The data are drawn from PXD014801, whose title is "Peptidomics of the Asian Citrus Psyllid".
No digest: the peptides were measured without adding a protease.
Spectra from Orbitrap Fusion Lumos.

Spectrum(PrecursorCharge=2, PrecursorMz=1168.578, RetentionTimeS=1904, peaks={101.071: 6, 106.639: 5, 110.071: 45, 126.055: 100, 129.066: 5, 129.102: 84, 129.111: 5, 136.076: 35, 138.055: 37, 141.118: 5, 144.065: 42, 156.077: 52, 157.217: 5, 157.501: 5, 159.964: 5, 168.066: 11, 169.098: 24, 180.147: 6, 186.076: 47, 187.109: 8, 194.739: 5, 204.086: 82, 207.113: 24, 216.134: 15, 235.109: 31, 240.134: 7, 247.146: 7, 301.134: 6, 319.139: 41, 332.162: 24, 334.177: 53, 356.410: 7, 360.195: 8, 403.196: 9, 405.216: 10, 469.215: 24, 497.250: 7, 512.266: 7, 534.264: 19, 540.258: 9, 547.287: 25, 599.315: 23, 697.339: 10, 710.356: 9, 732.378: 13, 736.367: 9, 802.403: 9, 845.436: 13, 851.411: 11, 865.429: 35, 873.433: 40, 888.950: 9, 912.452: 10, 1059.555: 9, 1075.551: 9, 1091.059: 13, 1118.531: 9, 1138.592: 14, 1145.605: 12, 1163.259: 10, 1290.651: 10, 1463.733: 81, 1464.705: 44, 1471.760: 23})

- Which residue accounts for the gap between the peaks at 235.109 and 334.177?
  The residue mass of valine (V) is 99.068, which matches the gap of 99.068.

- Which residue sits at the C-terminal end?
  H, histidine.

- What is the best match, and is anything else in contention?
  AYVAPAYHPPAYVAPAYSKYH (99%)

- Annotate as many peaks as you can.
  Imm-H	110.071
Imm-Y	136.076
y1	156.077
a2	207.113
b2	235.109
int(APA)	240.134
y2-H2O	301.134
y2	319.139
int(PAY)	332.162
b3	334.177
b4	405.216
y4	534.264
int(PAYSK)	547.287
y5	697.339
int(PAYSKY)	710.356
y13 2+	732.378
b7	736.367
a8	845.436
y7	865.429
b8	873.433
b20 2+	1091.059
b11	1138.592
y13	1463.733
b14	1471.760

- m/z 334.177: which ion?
  The peak at m/z 334.177 is assigned to b3, which represents the first 3 residues (AYV), charge 1+.